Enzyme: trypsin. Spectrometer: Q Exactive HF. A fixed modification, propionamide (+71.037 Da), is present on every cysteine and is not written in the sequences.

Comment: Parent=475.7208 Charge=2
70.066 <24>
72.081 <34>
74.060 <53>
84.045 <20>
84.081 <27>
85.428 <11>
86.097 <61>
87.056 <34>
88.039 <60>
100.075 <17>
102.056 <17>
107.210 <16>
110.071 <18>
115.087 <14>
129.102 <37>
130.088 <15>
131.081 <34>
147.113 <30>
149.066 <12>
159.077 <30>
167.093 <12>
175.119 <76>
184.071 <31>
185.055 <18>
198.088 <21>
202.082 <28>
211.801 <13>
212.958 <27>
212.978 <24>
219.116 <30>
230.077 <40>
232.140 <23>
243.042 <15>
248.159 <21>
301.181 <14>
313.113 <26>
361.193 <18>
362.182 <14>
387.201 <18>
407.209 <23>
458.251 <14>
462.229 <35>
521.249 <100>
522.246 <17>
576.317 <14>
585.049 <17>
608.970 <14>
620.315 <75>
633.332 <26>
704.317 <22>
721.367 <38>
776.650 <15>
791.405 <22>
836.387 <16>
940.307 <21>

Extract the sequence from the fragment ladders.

The precursor ion at m/z 475.7208 carries charge 2+, so its neutral mass is 949.427 Da.

Starting from water plus a proton (19.018), the y series reads from the C-terminus:
y1 175.119: +156.101 = R
y3 407.209: +232.090 = possibly M + T
y4 521.249: +114.040 = N
y5 620.315: +99.066 = V
y6 721.367: +101.052 = T
y7 836.387: +115.020 = D
From the last y ion to the intact peptide (MH+): 114.05 = N

Reading, N- to C-terminus: NDTVN(232.090 Da)R (unresolved stretches are given as masses).

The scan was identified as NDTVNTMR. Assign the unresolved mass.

- TM: calculated 232.088, observed 232.090
The peptide's calculated mass is 949.429 Da.

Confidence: 99%
Interpreted peaks:
  175.12 y1
  407.21 y3
  521.25 y4
  620.32 y5
  721.37 y6
  361.19 y6(2+)
  836.39 y7
  230.08 b2
  313.11 b3-H2O
  87.06 a1
  202.08 a2
  72.08 imm(V)
  74.06 imm(T)
  88.04 imm(D)